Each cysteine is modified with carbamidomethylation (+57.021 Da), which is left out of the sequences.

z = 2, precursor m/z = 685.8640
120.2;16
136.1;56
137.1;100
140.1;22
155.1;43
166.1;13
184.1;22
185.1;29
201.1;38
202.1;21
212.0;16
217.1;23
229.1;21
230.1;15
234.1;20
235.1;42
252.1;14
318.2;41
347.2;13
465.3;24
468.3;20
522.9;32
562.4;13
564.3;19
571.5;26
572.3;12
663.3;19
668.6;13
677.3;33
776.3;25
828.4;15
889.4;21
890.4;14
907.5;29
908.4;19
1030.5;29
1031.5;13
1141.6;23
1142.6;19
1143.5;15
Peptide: QTPHSEIIFYK(+8)
Conf.: firm
Mods: a heavy SILAC label on K11 | Chemical formula: C58[13C]6H95N13[15N]2O18 | Mass error: +0.9 ppm | Explained intensity: 58% | Source protein: Set1/Ash2 histone methyltransferase complex subunit ASH2 (ASH2L, Q9UBL3)
Peak identities:
120.2;16 (Imm-F)
136.1;56 (Imm-Y)
137.1;100 (y1-H2O)
140.1;22 (n/a)
155.1;43 (y1)
166.1;13 (n/a)
184.1;22 (n/a)
185.1;29 (n/a)
201.1;38 (n/a)
202.1;21 (n/a)
212.0;16 (b2-H2O)
217.1;23 (n/a)
229.1;21 (n/a)
230.1;15 (b2)
234.1;20 (n/a)
235.1;42 (n/a)
252.1;14 (n/a)
318.2;41 (y2)
347.2;13 (n/a)
465.3;24 (y3)
468.3;20 (n/a)
522.9;32 (y8++)
562.4;13 (y9-H2O++)
564.3;19 (n/a)
571.5;26 (y9++)
572.3;12 (n/a)
663.3;19 (b6-NH3)
668.6;13 (n/a)
677.3;33 (p-H2O++)
776.3;25 (b7-NH3)
828.4;15 (n/a)
889.4;21 (b8-NH3)
890.4;14 (b8-NH3 M+1)
907.5;29 (y7)
908.4;19 (y7 M+1)
1030.5;29 (n/a)
1031.5;13 (n/a)
1141.6;23 (y9)
1142.6;19 (y9 M+1)
1143.5;15 (n/a)

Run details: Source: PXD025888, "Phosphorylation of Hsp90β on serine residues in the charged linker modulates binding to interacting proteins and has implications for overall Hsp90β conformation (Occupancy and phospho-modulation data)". The sample comes from Homo sapiens. Instrument = Orbitrap Fusion. Fragment tolerance: 0.5 m/z.